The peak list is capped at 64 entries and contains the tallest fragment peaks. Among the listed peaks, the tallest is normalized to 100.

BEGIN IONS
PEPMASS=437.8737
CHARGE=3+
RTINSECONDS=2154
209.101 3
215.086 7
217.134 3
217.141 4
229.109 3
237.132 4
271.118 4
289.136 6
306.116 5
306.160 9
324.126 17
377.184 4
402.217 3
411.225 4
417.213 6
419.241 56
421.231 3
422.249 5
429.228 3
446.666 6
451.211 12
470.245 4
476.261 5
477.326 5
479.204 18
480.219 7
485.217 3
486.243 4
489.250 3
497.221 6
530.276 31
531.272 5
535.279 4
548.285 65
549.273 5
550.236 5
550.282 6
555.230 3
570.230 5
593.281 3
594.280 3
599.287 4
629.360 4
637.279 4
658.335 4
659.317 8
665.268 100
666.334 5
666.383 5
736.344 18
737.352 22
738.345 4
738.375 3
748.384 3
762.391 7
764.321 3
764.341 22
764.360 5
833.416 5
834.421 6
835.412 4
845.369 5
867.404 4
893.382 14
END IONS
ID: [Glu->pyro-Glu]-EMVHADVELMR 0.75
Assigned peaks: b6 = 665.268, y4 = 548.285, y3 = 419.241, y4-H2O = 530.276, b7 = 764.341, b4 = 479.204, a7 = 736.344, b8 = 893.382, a4 = 451.211, y2 = 306.160, y6 = 762.391, a2 = 215.086, y2-NH3 = 289.136, y7^2 = 417.213, b5 = 550.236, y7 = 833.416, internal VH = 237.132, y9^2 = 535.279, a6 = 637.279, internal HA = 209.101, y3-NH3 = 402.217

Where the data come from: The sample under study is from Homo sapiens. The sample: material: esophagogastric junction tissue. Digest: trypsin. For these measurements the instrument was autoflex.